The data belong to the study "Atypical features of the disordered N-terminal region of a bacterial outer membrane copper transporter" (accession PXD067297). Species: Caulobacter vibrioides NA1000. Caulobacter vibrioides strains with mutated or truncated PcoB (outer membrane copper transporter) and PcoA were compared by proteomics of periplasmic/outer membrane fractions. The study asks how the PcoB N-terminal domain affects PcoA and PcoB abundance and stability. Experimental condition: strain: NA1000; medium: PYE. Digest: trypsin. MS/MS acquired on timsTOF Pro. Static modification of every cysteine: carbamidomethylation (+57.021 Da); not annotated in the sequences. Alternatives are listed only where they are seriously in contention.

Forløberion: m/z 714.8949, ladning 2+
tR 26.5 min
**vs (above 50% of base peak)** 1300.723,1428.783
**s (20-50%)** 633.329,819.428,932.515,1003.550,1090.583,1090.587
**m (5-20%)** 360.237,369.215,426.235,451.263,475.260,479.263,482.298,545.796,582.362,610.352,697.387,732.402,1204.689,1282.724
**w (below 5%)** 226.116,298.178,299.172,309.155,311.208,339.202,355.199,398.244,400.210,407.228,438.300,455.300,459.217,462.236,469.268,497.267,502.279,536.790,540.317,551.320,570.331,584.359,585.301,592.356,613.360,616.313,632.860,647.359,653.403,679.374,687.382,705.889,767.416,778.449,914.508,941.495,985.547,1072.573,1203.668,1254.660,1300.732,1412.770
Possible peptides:
1) GAPISALSVSADGKR (confidence 99%)
Formula: C60H105N19O21 | Calculated mass: 1427.7732 Da | Matched intensity: 81% | Bonds covered: 11 of 14 | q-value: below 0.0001 | Protein match: Vegetatible incompatibility protein HET-E-1 (CCNA_00326, A0A0H3C517) | Protein's organism: Caulobacter vibrioides | Neutral mass: 1427.775 Da | Order not fixed by the main ion series: G1-A2, S10-A11, G13-K14
Identified fragments: 1300.723 is y13+ | 1428.783 is p+ | 819.428 is y8+ | 633.329 is y6+ | 932.515 is y9+ | 1090.587 is y11+ | 1003.550 is y10+ | 732.402 is y7+ | 610.352 is b7+ | 360.237 is y3+ | 697.387 is b8+ | 369.215 is int APIS | 545.796 is y11++ | 1282.724 is y13-H2O+ | 475.260 is y4+ | 482.298 is int PISAL | 479.263 is b6-H2O+ | 426.235 is b5+ | 582.362 is a7+ | 298.178 is int PIS | 705.889 is p-H2O++ | 778.449 is b9-H2O+ | 1072.573 is y11-H2O+ | 497.267 is b6+ | 311.208 is a4+ | 616.313 is y6-NH3+ | 339.202 is b4+ | 226.116 is b3+ | 536.790 is y11-H2O++ | 679.374 is b8-H2O+ | 1254.660 is b14+ | 502.279 is y10++ | 985.547 is y10-H2O+ | 1203.668 is y12+ | 914.508 is y9-H2O+